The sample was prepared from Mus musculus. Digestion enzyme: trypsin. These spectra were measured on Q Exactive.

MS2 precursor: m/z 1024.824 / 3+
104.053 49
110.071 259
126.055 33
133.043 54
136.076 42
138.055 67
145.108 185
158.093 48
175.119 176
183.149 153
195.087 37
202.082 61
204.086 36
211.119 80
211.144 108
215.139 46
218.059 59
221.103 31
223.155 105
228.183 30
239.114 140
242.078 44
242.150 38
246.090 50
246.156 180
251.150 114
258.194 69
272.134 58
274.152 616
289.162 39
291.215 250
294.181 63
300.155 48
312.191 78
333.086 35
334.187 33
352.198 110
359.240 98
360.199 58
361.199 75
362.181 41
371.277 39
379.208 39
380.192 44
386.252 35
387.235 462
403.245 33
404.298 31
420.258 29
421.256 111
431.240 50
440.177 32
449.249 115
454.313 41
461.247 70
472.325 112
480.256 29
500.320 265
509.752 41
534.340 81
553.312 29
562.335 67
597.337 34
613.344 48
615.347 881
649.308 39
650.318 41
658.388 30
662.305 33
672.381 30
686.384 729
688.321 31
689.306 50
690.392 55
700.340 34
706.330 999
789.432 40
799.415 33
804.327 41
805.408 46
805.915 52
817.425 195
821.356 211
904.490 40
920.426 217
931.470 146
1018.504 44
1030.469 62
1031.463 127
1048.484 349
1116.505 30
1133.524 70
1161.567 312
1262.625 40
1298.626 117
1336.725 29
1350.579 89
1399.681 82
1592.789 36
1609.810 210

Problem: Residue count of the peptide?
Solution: 27 amino acid residues.

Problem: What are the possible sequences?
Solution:
- (+144.10)-EILDAMNSDC(+57.02)GIPLTHLQVDGGMTANR, 99%

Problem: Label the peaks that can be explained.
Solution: 104.053 M immonium, 110.071 H immonium, 133.043 C(cam) immonium, 145.108 whole tag, 158.093 y1-NH3, 175.119 y1, 183.149 int(IP-CO), 202.082 int(NS), 211.119 int(TH-CO), 211.144 int(IP), 215.139 int(LT), 218.059 int(C(+57.02)G), 221.103 int(TH-H2O), 223.155 int(HL-CO), 239.114 int(TH), 242.150 int(LQ), 246.090 int(MN), 246.156 a1, 251.150 int(HL), 272.134 y2-NH3, 274.152 b1, 289.162 y2, 294.181 int(PLT-H2O), 300.155 int(LDA), 312.191 int(PLT), 333.086 int(DC(+57.02)G), 334.187 int(LTH-H2O), 352.198 int(LTH), 359.240 a2, 360.199 y3, 379.208 int(HLQ), 387.235 b2, 449.249 int(PLTH), 461.247 y4, 472.325 a3, 480.256 int(THLQ), 500.320 b3, 562.335 int(PLTHL), 597.337 b4-H2O, 615.347 b4, 649.308 y6, 658.388 a5, 686.384 b5, 688.321 y7-H2O, 689.306 y7-NH3, 690.392 int(PLTHLQ), 700.340 y13^2, 706.330 y7, 789.432 a6, 799.415 b6-H2O, 804.327 y8-NH3, 805.408 y15^2, 805.915 y15^2+i, 817.425 b6, 821.356 y8, 920.426 y9, 931.470 b7, 1018.504 b8, 1030.469 y10-H2O, 1031.463 y10-NH3, 1048.484 y10, 1116.505 b9-NH3, 1133.524 b9, 1161.567 y11, 1298.626 y12, 1350.579 b11, 1399.681 y13, 1592.789 y15-NH3, 1609.810 y15